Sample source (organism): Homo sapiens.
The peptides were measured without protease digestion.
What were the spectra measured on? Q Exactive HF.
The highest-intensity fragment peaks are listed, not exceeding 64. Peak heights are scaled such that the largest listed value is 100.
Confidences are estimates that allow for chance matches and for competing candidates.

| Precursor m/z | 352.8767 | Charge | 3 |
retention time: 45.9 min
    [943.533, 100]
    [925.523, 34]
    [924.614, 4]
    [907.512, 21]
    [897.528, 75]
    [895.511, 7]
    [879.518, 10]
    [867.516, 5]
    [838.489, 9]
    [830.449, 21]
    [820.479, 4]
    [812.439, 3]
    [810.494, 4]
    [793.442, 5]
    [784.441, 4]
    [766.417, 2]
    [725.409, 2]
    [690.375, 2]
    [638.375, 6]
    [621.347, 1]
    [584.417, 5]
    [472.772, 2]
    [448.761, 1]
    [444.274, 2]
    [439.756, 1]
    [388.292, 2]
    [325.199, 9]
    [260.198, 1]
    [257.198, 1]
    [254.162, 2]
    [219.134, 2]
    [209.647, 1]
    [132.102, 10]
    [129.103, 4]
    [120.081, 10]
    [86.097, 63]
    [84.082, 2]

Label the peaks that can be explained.
y1 +L = 132.10, y2 +S = 219.13, y6 = 690.38, y8 +PR = 943.53, b5 = 638.38, b7 +IS = 838.49, b8 +S = 925.52, b5-17 = 621.35, b7-18 = 820.48, b8-18 = 907.51, a7 = 810.49, a8 = 897.53, int. PR = 254.16, int. PRDRIS = 725.41, imm(L/I) = 86.10

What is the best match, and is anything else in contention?
IPRDRISSL
Conf.: near certain, 99%

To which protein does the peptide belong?
Sickle tail protein homolog (KIAA1217, Q5T5P2), residues 346 to 354.

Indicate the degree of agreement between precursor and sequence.
Error -0.4 ppm vs. calculated m/z 352.8769.

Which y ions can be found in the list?
y1, y2, y6 and y8.